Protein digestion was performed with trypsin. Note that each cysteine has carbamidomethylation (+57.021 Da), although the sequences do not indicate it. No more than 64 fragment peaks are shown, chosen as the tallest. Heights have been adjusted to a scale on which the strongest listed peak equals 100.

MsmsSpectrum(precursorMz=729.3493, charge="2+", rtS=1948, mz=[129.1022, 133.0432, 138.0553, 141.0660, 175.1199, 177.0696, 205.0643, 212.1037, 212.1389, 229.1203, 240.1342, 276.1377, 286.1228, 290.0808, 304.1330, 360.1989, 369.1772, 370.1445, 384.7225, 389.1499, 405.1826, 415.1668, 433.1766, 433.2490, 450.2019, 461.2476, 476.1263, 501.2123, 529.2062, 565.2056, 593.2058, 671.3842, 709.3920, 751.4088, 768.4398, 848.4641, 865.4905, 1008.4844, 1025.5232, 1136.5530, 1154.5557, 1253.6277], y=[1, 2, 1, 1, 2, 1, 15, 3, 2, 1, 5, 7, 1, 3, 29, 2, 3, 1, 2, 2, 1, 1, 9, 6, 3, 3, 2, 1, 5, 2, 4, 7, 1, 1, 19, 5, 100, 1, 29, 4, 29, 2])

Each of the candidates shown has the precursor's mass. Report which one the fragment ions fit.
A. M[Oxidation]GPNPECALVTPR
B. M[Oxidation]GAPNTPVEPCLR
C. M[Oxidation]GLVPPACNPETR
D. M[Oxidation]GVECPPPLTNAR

Chosen: D (M[Oxidation]GVECPPPLTNAR). The b and y ion matches total 3 for A, 3 for B, 3 for C and 15 for D.

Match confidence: secure
Peaks accounted for:
y8: 865.4905
b3: 304.1330
y10: 1154.5557
y9: 1025.5232
y7: 768.4398
b2: 205.0643
b4: 433.1766
a3: 276.1377
y6: 671.3842
y8^2: 433.2490
b5-CH4SO: 529.2062
b3-CH4SO: 240.1342
y8-NH3: 848.4641
y10-H2O: 1136.5530
b5: 593.2058
y4: 461.2476
internal EC: 290.0808
b4-CH4SO: 369.1772
y1: 175.1199
y7^2: 384.7225
y3: 360.1989
y11: 1253.6277
internal VEC: 389.1499
imm. C(cam): 133.0432
y7-NH3: 751.4088
a4: 405.1826
b2-CH4SO: 141.0660
b4-H2O: 415.1668
b3-H2O: 286.1228
a2: 177.0696
y9-NH3: 1008.4844
internal VE: 229.1203